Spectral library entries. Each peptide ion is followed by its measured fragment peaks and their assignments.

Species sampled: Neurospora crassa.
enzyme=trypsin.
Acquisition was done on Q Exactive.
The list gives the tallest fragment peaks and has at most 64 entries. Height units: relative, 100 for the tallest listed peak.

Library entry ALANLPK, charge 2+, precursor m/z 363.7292
m/z: 244.166; h: 100; id: y2,
m/z: 157.134; h: 98; id: a2,
m/z: 542.331; h: 37; id: y5,
m/z: 186.088; h: 28; id: internal AN,
m/z: 129.102; h: 27; id: y1-H2O,
m/z: 147.113; h: 23; id: y1,
m/z: 185.129; h: 20; id: b2,
m/z: 120.081; h: 17,
m/z: 226.155; h: 15; id: y2-H2O,
m/z: 315.202; h: 13,
m/z: 175.119; h: 13,
m/z: 357.249; h: 11; id: y3,
m/z: 130.086; h: 11; id: y1-NH3,
m/z: 543.327; h: 10,
m/z: 110.072; h: 8,
m/z: 299.171; h: 8; id: internal LAN,
m/z: 136.076; h: 7,
m/z: 471.291; h: 4; id: y4,
m/z: 141.102; h: 3,
m/z: 169.061; h: 3,
m/z: 116.071; h: 3,
m/z: 525.302; h: 3; id: y5-NH3,
m/z: 187.107; h: 3,
m/z: 149.023; h: 3,
m/z: 197.129; h: 3,
m/z: 158.093; h: 3; id: internal AN-CO,
m/z: 200.140; h: 3,
m/z: 655.411; h: 2; id: y6,
m/z: 211.145; h: 2; id: internal LP,
m/z: 101.108; h: 2; id: Imm-K,
m/z: 218.149; h: 2,
m/z: 246.183; h: 2,
m/z: 169.135; h: 2,
m/z: 141.066; h: 2,
m/z: 277.063; h: 2,
m/z: 560.291; h: 2,
m/z: 145.881; h: 1
Confidence in the match: 0.99

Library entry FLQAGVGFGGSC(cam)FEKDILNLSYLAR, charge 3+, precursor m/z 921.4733
m/z: 120.081; h: 100; id: Imm-F,
m/z: 233.165; h: 58; id: a2,
m/z: 184.074; h: 51,
m/z: 101.072; h: 46; id: Imm-Q,
m/z: 129.103; h: 41; id: internal GV-CO,
m/z: 136.076; h: 39; id: Imm-Y,
m/z: 175.119; h: 29; id: y1,
m/z: 836.465; h: 27; id: y7,
m/z: 1177.662; h: 27; id: y10,
m/z: 609.337; h: 25; id: y5,
m/z: 949.548; h: 25; id: y8,
m/z: 261.161; h: 23; id: b2,
m/z: 389.219; h: 20; id: b3,
m/z: 1062.635; h: 20; id: y9,
m/z: 1074.033; h: 19; id: y19(2+),
m/z: 700.375; h: 18,
m/z: 1305.756; h: 18; id: y11,
m/z: 242.150; h: 18; id: internal LQ,
m/z: 200.103; h: 15; id: internal QA,
m/z: 228.135; h: 15; id: internal LN,
m/z: 110.072; h: 14,
m/z: 722.422; h: 14; id: y6,
m/z: 155.082; h: 12,
m/z: 339.166; h: 12,
m/z: 159.092; h: 12,
m/z: 311.171; h: 12,
m/z: 971.993; h: 11; id: y17(2+),
m/z: 246.157; h: 10; id: y2,
m/z: 186.088; h: 10,
m/z: 227.103; h: 10,
m/z: 201.123; h: 9; id: internal LS,
m/z: 133.044; h: 9; id: Imm-C(cam),
m/z: 1434.801; h: 9; id: y12,
m/z: 276.134; h: 9,
m/z: 1152.078; h: 9; id: y21(2+),
m/z: 522.310; h: 9; id: y4,
m/z: 257.126; h: 9; id: internal QAG,
m/z: 215.140; h: 8,
m/z: 240.134; h: 8,
m/z: 268.166; h: 8,
m/z: 388.164; h: 8,
m/z: 216.099; h: 8,
m/z: 1046.558; h: 8,
m/z: 355.162; h: 8,
m/z: 1187.599; h: 7; id: y22(2+),
m/z: 172.108; h: 7; id: internal QA-CO,
m/z: 157.097; h: 7; id: internal GV,
m/z: 185.165; h: 7,
m/z: 211.144; h: 7,
m/z: 359.240; h: 7; id: y3,
m/z: 197.128; h: 7,
m/z: 212.103; h: 7,
m/z: 226.119; h: 7,
m/z: 396.186; h: 6,
m/z: 329.183; h: 6,
m/z: 1349.660; h: 6,
m/z: 147.113; h: 6,
m/z: 177.102; h: 6,
m/z: 183.149; h: 6,
m/z: 183.113; h: 6; id: internal LS-H2O,
m/z: 200.139; h: 6; id: internal LN-CO,
m/z: 171.113; h: 6,
m/z: 185.129; h: 6; id: internal LA,
m/z: 199.108; h: 6
Confidence in the match: 0.99